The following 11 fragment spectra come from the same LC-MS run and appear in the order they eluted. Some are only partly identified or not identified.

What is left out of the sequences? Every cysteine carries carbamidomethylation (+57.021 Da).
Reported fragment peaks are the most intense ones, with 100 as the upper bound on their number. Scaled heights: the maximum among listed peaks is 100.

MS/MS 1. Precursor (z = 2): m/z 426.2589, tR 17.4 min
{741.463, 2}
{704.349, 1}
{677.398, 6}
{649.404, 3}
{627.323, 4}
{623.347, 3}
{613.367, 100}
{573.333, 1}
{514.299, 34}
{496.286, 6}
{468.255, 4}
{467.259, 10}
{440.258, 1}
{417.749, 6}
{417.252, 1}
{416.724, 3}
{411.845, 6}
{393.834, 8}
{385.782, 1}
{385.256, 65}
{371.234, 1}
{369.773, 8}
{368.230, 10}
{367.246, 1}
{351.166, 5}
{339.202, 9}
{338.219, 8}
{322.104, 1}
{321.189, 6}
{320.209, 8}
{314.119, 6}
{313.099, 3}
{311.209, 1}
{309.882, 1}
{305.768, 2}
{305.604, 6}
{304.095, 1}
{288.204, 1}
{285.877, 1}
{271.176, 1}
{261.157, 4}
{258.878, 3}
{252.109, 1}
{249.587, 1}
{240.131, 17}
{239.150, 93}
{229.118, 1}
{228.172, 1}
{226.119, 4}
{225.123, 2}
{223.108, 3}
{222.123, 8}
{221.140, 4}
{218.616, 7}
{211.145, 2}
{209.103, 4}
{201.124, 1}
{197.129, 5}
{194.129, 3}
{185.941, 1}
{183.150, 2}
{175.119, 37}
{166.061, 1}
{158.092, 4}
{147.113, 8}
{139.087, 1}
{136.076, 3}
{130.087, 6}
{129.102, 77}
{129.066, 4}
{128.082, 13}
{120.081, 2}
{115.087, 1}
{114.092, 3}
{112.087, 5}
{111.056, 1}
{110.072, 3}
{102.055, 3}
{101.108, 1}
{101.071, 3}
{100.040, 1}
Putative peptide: not identified

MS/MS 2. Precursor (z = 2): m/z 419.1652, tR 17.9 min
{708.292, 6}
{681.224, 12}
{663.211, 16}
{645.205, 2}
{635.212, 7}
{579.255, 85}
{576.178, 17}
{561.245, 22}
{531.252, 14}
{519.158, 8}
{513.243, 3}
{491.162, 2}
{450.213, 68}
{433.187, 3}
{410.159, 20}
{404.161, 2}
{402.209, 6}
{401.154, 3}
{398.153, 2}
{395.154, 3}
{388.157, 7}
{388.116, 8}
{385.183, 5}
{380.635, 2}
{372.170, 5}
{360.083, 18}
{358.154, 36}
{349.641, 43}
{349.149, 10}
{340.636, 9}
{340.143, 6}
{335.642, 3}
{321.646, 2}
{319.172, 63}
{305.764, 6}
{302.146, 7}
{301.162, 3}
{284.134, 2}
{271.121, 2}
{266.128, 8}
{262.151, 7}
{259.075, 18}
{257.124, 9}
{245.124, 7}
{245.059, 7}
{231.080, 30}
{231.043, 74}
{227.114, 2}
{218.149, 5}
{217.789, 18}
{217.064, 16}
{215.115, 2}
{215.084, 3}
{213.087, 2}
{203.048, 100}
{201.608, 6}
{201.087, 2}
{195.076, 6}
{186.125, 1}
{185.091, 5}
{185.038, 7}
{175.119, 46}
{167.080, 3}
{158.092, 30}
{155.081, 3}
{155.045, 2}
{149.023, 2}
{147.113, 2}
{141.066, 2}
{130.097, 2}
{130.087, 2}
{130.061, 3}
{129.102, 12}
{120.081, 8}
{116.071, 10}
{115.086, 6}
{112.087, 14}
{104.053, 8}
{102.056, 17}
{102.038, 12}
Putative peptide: M(ox)E(-h2o)EMGSR
Est. probability: 0.90
Mods: oxidation on M1 and dehydration on E2 | Explained intensity: 49% | Protein's organism: Homo sapiens
Fragment ions: 175.119 = y1+ | 262.151 = y2+ | 319.172 = y3+ | 450.213 = y4+ | 579.255 = y5+ | 259.075 = b2+ | 388.116 = b3+ | 519.158 = b4+ | 576.178 = b5+ | 663.211 = b6+ | 158.092 = y1-NH3+ | 245.124 = y2-NH3+ | 301.162 = y3-H2O+ | 302.146 = y3-NH3+ | 433.187 = y4-NH3+ | 561.245 = y5-H2O+ | 195.076 = b2-CH4SO+ | 645.205 = b6-H2O+ | 231.080 = a2+ | 491.162 = a4+ | 635.212 = a6+ | 410.159 = precursor-H2O++ | 102.056 = imm(E) | 104.053 = imm(M) | 112.087 = imm(R-NH3)

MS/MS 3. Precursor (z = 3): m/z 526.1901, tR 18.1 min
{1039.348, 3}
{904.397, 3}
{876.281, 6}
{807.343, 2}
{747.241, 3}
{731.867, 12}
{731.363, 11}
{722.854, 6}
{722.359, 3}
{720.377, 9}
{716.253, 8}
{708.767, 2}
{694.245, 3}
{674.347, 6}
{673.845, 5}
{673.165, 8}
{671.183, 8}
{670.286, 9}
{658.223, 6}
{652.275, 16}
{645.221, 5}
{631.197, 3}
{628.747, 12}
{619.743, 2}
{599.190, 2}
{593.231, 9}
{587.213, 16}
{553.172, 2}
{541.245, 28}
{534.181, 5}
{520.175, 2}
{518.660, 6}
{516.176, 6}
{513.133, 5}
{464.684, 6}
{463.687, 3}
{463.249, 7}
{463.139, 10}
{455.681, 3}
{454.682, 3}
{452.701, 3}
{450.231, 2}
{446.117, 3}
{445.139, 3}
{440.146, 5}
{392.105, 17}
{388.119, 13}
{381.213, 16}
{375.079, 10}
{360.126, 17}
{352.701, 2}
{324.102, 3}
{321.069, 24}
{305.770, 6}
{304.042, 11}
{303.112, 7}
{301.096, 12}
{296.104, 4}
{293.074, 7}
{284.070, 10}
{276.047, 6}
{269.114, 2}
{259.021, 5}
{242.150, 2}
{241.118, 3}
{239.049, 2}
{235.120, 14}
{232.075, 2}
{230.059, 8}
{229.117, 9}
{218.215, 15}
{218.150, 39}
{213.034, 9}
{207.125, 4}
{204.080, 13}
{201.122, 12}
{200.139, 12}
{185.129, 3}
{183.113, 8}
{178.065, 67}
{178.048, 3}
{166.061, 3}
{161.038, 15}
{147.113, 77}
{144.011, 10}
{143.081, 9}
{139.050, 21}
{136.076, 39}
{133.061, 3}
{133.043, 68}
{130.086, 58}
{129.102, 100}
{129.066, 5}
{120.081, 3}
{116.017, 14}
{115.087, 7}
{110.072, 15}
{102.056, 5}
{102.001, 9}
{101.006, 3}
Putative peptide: CCAAADPHECYAK and an aluminium ion in place of three protons (+23.958 Da), position not fixed by the fragments
Est. probability: 0.90
Protein's organism: Homo sapiens
Fragment ions: 147.113 = y1+ | 218.150 = y2+ | 381.213 = y3+ | 541.245 = y4+ | 670.286 = y5+ | 807.343 = y6+ | 904.397 = y7+ | 452.701 = y7++ | 593.231 = y10++ | 628.747 = y11++ | 708.767 = y12++ | 321.069 = b2+ | 392.105 = b3+ | 463.139 = b4+ | 534.181 = b5+ | 673.165 = b6+ | 518.660 = b9++ | 129.102 = y1-H2O+ | 130.086 = y1-NH3+ | 200.139 = y2-H2O+ | 201.122 = y2-NH3+ | 652.275 = y5-H2O+ | 619.743 = y11-H2O++ | 516.176 = b5-H2O+ | 133.043 = a1+ | 293.074 = a2+ | 115.087 = AA-CO internal | 143.081 = AA internal | 204.080 = CA-CO internal | 207.125 = PH-CO internal | 232.075 = CA internal | 235.120 = PH internal | 296.104 = CY-CO internal | 303.112 = CAA internal | 324.102 = CY internal | 445.139 = AD(al)PH internal | 102.056 = imm(E) | 110.072 = imm(H) | 136.076 = imm(Y)

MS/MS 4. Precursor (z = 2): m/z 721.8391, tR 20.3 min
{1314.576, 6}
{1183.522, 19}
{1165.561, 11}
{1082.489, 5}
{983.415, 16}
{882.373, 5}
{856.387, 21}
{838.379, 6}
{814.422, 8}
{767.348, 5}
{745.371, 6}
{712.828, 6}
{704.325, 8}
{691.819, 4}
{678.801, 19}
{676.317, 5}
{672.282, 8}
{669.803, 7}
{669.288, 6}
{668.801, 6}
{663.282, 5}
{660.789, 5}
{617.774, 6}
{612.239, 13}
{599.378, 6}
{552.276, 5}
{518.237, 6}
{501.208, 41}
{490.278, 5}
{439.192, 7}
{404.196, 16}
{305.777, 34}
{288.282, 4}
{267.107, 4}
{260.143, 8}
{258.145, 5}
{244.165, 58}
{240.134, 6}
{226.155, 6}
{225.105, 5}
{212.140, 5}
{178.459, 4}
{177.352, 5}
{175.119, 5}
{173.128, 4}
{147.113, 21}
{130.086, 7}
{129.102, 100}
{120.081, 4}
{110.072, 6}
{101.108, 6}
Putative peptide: KMTVTDQVNCPK plus a sodium ion in place of a proton (+21.982 Da), site not determined
Est. probability: 0.90
Protein's organism: Homo sapiens
Fragment ions: 147.113 = y1+ | 244.165 = y2+ | 404.196 = y3+ | 518.237 = y4+ | 745.371 = y6+ | 882.373 = y7+ | 983.415 = y8+ | 1082.489 = y9+ | 1183.522 = y10+ | 1314.576 = y11+ | 260.143 = b2+ | 129.102 = y1-H2O+ | 130.086 = y1-NH3+ | 226.155 = y2-H2O+ | 501.208 = y4-NH3+ | 101.108 = a1+ | 712.828 = precursor-H2O++

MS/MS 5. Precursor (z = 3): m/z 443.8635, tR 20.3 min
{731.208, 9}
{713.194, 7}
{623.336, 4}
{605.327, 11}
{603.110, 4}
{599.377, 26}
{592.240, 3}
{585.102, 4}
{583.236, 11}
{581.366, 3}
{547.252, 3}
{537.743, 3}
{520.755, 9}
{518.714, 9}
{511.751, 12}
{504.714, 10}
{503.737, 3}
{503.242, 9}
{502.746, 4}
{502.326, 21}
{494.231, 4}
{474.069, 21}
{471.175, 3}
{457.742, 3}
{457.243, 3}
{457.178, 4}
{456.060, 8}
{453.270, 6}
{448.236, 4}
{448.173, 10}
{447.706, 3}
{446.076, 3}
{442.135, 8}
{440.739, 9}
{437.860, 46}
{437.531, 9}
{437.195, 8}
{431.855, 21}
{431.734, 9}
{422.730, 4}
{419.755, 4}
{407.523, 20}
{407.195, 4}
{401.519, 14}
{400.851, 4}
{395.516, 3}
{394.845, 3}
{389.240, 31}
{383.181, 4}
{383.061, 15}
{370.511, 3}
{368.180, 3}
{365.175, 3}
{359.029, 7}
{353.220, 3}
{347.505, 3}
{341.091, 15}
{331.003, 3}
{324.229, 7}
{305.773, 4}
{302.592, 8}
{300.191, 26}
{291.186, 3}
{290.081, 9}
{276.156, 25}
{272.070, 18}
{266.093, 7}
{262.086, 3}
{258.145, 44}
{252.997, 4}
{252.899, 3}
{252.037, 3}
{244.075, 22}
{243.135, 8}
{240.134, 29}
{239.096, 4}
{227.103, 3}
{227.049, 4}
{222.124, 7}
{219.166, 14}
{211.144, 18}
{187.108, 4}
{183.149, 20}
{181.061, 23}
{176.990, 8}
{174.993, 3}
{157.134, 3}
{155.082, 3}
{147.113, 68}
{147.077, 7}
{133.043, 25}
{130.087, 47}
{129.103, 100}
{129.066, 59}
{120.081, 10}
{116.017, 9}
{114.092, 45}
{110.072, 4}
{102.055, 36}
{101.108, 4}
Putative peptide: ECCEKPLLEK with an aluminium ion in place of three protons (+23.958 Da); the site is not settled
Est. probability: 0.90
Protein's organism: Homo sapiens
Fragment ions: 147.113 = y1+ | 276.156 = y2+ | 389.240 = y3+ | 502.326 = y4+ | 599.377 = y5+ | 300.191 = y5++ | 440.739 = y7++ | 520.755 = y8++ | 347.505 = y8+++ | 400.851 = y9+++ | 290.081 = b2+ | 603.110 = b4+ | 731.208 = b5+ | 471.175 = b7++ | 592.240 = b9++ | 129.103 = y1-H2O+ | 130.087 = y1-NH3+ | 258.145 = y2-H2O+ | 581.366 = y5-H2O+ | 291.186 = y5-H2O++ | 431.734 = y7-H2O++ | 511.751 = y8-H2O++ | 272.070 = b2-H2O+ | 585.102 = b4-H2O+ | 713.194 = b5-H2O+ | 518.714 = b8-H2O++ | 583.236 = b9-H2O++ | 102.055 = a1+ | 262.086 = a2+ | 437.860 = precursor-H2O+++ | 324.229 = PLL internal | 442.135 = CE(al)K internal | 453.270 = PLLE internal | 456.060 = CCE(al)-H2O internal | 474.069 = CCE(al) internal | 101.108 = imm(K) | 133.043 = imm(C(cam))

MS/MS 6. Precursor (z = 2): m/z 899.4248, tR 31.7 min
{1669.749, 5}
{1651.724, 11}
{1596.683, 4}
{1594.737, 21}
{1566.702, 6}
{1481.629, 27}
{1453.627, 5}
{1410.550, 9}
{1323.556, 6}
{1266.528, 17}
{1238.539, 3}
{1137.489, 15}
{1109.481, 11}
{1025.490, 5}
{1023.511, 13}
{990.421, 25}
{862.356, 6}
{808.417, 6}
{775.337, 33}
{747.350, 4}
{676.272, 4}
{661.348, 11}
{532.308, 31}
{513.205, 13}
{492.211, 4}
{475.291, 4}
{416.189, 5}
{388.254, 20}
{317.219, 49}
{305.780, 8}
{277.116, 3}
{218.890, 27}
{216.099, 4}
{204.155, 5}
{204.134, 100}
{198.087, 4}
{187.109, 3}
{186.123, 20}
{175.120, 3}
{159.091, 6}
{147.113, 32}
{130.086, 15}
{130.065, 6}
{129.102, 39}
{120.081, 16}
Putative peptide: DSGRD(-h2o)YVSQFEGSALGK
Est. probability: 0.80
Other candidates: D(-h2o)SGRDYVSQFEGSALGK, probability 0.05; something unlisted, probability 0.15
Protein's organism: Homo sapiens
Fragment ions for the leading candidate: 147.113 = y1+ | 204.134 = y2+ | 317.219 = y3+ | 388.254 = y4+ | 475.291 = y5+ | 532.308 = y6+ | 661.348 = y7+ | 808.417 = y8+ | 1023.511 = y10+ | 416.189 = b4+ | 513.205 = b5+ | 676.272 = b6+ | 775.337 = b7+ | 862.356 = b8+ | 990.421 = b9+ | 1137.489 = b10+ | 1266.528 = b11+ | 1323.556 = b12+ | 1481.629 = b14+ | 1594.737 = b15+ | 1651.724 = b16+ | 129.102 = y1-H2O+ | 130.086 = y1-NH3+ | 186.123 = y2-H2O+ | 187.109 = y2-NH3+ | 1238.539 = a11+ | 1453.627 = a14+ | 198.087 = SQ-H2O internal | 216.099 = SQ internal | 277.116 = FE internal | 492.211 = SQFE internal | 120.081 = imm(F)

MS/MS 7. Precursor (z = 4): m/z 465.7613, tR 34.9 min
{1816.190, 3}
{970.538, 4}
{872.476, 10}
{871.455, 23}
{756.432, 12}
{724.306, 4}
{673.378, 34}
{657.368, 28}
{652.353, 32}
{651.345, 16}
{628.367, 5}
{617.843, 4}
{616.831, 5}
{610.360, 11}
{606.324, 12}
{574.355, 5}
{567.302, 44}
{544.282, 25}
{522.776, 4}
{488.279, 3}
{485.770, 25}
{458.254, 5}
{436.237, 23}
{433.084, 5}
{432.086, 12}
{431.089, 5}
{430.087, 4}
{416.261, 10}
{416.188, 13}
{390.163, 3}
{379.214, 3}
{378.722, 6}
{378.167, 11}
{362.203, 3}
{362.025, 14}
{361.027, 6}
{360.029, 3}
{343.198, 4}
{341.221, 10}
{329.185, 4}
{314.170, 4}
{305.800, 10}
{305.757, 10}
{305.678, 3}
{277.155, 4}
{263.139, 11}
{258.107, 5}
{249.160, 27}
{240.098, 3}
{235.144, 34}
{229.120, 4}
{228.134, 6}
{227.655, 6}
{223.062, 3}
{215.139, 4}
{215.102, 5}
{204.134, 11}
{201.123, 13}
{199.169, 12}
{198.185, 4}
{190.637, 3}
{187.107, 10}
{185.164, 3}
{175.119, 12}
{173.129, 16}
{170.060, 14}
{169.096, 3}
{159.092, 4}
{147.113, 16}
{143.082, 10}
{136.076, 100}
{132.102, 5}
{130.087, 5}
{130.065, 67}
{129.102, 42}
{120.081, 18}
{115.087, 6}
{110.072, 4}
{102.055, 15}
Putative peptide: VKDLATVYVDVLKD(-h2o)SGR
Est. probability: 0.65
Other candidates: VKDLATVYVDVLKDS(-h2o)GR, probability 0.25
Protein's organism: Homo sapiens
Fragment ions for the leading candidate: 175.119 = y1+ | 416.188 = y4+ | 544.282 = y5+ | 657.368 = y6+ | 329.185 = y6++ | 756.432 = y7+ | 378.722 = y7++ | 871.455 = y8+ | 436.237 = y8++ | 970.538 = y9+ | 485.770 = y9++ | 567.302 = y10++ | 616.831 = y11++ | 343.198 = b3+ | 628.367 = b6+ | 610.360 = b6-H2O+ | 305.678 = b6-H2O++ | 872.476 = b8-H2O+ | 314.170 = VDV internal | 378.167 = YVD internal | 136.076 = imm(Y)

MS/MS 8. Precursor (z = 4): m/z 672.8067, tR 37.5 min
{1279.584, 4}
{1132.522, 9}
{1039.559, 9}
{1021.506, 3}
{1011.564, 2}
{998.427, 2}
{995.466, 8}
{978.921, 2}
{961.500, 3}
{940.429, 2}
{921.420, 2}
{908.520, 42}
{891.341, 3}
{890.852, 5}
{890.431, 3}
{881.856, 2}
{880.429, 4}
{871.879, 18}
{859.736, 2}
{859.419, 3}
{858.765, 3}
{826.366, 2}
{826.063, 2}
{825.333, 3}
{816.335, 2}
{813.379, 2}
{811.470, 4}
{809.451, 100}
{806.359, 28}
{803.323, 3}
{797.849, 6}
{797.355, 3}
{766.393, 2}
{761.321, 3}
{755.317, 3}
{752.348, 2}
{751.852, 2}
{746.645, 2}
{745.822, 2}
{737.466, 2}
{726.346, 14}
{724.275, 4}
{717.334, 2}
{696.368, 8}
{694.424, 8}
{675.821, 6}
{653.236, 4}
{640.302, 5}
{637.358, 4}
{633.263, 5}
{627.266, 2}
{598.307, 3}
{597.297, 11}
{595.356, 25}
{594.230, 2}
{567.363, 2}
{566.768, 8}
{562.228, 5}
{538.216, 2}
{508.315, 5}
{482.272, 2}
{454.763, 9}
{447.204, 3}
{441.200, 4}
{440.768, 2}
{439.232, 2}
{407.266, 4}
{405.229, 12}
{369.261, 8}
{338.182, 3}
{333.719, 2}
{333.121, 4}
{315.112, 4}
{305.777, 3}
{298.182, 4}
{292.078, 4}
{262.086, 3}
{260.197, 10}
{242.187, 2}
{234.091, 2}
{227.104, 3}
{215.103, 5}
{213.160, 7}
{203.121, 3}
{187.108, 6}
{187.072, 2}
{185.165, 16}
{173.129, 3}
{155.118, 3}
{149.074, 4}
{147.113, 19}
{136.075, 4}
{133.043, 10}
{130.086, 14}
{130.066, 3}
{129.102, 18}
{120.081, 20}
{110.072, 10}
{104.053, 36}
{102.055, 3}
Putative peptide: unknown

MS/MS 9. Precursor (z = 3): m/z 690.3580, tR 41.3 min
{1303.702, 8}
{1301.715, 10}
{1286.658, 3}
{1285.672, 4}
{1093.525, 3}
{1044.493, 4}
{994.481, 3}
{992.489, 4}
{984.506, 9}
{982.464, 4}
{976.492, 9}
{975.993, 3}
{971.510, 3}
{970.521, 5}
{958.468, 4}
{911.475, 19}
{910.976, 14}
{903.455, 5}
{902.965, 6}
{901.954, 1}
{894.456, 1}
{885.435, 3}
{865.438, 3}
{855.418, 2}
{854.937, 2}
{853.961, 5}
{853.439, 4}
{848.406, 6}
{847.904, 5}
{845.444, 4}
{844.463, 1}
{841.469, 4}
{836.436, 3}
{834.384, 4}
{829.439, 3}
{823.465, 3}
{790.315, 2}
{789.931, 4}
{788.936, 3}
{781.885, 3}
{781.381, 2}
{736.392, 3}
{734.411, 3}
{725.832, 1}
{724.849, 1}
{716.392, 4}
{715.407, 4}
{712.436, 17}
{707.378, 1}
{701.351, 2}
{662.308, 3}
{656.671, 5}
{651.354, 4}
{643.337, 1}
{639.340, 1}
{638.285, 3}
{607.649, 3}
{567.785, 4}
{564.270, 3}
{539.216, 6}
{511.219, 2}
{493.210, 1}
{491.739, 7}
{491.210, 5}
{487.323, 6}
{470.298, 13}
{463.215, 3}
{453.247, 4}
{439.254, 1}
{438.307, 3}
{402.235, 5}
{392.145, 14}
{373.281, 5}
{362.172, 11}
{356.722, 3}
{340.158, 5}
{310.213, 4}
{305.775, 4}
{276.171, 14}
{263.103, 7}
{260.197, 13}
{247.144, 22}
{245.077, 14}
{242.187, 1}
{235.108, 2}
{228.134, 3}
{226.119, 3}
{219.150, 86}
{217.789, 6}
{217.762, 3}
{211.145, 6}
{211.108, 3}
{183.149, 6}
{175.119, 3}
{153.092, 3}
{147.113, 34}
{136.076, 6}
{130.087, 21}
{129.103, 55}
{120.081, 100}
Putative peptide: VFDEFKPLVEEPQNLIK + an aluminium ion in place of three protons (+23.958 Da) (site open)
Est. probability: 0.90
Protein's organism: Homo sapiens
Fragment ions: 147.113 = y1+ | 260.197 = y2+ | 373.281 = y3+ | 487.323 = y4+ | 712.436 = y6+ | 356.722 = y6++ | 994.481 = y8+ | 716.392 = y12++ | 789.931 = y13++ | 247.144 = b2+ | 362.172 = b3+ | 491.210 = b4+ | 638.285 = b5+ | 129.103 = y1-H2O+ | 130.087 = y1-NH3+ | 242.187 = y2-H2O+ | 470.298 = y4-NH3+ | 823.465 = y7-H2O+ | 1285.672 = y11-H2O+ | 1286.658 = y11-NH3+ | 643.337 = y11-H2O++ | 845.444 = y14-H2O++ | 902.965 = y15-H2O++ | 903.455 = y15-NH3++ | 976.492 = y16-H2O++ | 219.150 = a2+ | 183.149 = PL-CO internal | 211.145 = PL internal | 226.119 = PQ internal | 228.134 = NL internal | 235.108 = FD-CO internal | 245.077 = DE internal | 263.103 = FD internal | 276.171 = FK internal | 310.213 = PLV internal | 392.145 = FDE internal | 438.307 = KPLV internal | 453.247 = PQNL internal | 463.215 = PLVE(al) internal | 539.216 = FDEF internal | 120.081 = imm(F)

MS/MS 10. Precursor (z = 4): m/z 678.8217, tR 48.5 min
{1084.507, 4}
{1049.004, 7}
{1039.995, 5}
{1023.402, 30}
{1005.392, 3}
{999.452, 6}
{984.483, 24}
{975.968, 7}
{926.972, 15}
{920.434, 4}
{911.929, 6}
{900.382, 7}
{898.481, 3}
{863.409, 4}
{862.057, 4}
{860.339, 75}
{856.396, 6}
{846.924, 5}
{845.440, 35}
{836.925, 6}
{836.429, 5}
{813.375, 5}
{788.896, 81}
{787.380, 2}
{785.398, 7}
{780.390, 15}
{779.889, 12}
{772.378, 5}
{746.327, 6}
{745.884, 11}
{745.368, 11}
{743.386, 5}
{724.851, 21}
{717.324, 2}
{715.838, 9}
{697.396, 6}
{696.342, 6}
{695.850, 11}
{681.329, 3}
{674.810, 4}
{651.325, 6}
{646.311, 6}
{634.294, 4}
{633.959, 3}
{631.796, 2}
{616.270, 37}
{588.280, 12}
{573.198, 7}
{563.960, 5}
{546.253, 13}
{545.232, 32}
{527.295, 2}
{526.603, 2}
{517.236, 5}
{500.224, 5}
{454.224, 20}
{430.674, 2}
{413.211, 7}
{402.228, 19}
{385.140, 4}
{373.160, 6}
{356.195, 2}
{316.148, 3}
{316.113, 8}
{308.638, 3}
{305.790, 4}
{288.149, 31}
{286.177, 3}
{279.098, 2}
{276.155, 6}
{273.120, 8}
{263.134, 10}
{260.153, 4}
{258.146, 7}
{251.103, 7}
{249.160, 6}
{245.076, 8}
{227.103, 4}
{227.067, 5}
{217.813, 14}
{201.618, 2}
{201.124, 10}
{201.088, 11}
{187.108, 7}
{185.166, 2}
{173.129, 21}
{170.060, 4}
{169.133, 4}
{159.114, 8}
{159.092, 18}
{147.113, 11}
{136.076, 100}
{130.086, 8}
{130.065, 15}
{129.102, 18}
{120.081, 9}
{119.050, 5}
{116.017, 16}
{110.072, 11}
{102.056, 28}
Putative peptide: none found

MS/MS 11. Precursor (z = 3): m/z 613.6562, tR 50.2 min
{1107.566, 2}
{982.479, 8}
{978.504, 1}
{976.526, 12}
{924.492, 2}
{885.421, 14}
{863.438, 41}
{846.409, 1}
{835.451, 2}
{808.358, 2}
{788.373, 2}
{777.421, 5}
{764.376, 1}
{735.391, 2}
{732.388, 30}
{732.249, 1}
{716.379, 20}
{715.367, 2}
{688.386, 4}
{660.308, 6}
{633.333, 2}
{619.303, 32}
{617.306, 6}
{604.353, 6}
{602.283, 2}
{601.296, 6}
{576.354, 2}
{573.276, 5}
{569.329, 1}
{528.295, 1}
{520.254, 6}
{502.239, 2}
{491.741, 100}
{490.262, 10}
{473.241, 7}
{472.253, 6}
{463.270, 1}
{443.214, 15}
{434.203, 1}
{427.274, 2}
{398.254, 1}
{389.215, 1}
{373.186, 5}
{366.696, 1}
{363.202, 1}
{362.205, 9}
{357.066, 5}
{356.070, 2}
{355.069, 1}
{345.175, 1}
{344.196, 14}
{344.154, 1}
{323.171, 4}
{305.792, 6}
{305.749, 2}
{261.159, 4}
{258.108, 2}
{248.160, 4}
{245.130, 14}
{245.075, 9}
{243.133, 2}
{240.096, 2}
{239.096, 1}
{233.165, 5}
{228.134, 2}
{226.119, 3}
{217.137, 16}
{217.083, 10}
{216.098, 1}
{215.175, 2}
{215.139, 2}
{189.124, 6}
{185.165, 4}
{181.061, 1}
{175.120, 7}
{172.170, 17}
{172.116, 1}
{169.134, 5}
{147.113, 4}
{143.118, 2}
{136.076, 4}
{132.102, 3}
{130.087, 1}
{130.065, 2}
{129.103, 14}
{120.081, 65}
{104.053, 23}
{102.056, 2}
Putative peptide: FN(-nh3)KPFVFLMIEQNTK
Est. probability: 0.65
Other candidates: something unlisted, probability 0.35
Fragment ions: 147.113 = y1+ | 248.160 = y2+ | 362.205 = y3+ | 490.262 = y4+ | 619.303 = y5+ | 732.388 = y6+ | 366.696 = y6++ | 373.186 = b3+ | 617.306 = b5+ | 716.379 = b6+ | 863.438 = b7+ | 976.526 = b8+ | 1107.566 = b9+ | 129.103 = y1-H2O+ | 130.087 = y1-NH3+ | 344.196 = y3-H2O+ | 345.175 = y3-NH3+ | 472.253 = y4-H2O+ | 601.296 = y5-H2O+ | 602.283 = y5-NH3+ | 715.367 = y6-NH3+ | 846.409 = b7-NH3+ | 835.451 = a7+ | 215.139 = IE-CO internal | 216.098 = NT internal | 226.119 = N(-nh3)K internal | 233.165 = FL-CO internal | 240.096 = EQ-H2O internal | 243.133 = IE internal | 245.130 = PF internal | 258.108 = EQ internal | 261.159 = FL internal | 323.171 = N(-nh3)KP internal | 344.154 = QNT internal | 735.391 = PFVFLM internal | 102.056 = imm(E) | 104.053 = imm(M) | 120.081 = imm(F)

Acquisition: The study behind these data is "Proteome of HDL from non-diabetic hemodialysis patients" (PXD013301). Taxon: Homo sapiens. The protease used was trypsin. Spectrometer: Q Exactive.